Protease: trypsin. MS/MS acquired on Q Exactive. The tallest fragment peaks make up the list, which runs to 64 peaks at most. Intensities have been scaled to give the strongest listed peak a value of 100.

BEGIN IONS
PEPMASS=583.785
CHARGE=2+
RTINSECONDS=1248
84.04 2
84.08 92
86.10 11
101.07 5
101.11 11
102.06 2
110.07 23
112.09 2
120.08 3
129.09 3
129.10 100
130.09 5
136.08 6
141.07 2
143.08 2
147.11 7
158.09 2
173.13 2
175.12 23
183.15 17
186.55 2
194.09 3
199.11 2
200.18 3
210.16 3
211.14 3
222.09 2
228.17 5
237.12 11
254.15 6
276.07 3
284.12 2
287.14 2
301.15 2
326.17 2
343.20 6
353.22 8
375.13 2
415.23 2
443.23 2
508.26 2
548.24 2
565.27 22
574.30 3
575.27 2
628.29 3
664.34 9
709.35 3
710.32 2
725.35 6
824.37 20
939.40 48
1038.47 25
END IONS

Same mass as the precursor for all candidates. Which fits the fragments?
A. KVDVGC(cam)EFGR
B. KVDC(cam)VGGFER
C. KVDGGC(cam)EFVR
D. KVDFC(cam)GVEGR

Answer: B
b and y ions matched to peaks: 7 for A, 9 for B, 7 for C and 6 for D.

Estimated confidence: firm, 99%
Annotated peaks: 84.04 is imm E-H2O, 84.08 is imm K-NH3, 101.11 is a1, 102.06 is imm E, 112.09 is imm R-NH3, 120.08 is imm F, 158.09 is y1-NH3, 175.12 is y1, 200.18 is a2, 210.16 is b2-H2O, 211.14 is b2-NH3, 228.17 is b2, 287.14 is y2-NH3, 326.17 is b3-NH3, 343.20 is b3, 375.13 is int(VDC(cam)), 508.26 is y4, 548.24 is y5-NH3, 565.27 is y5, 575.27 is prec-NH3++, 664.34 is y6, 824.37 is y7, 939.40 is y8, 1038.47 is y9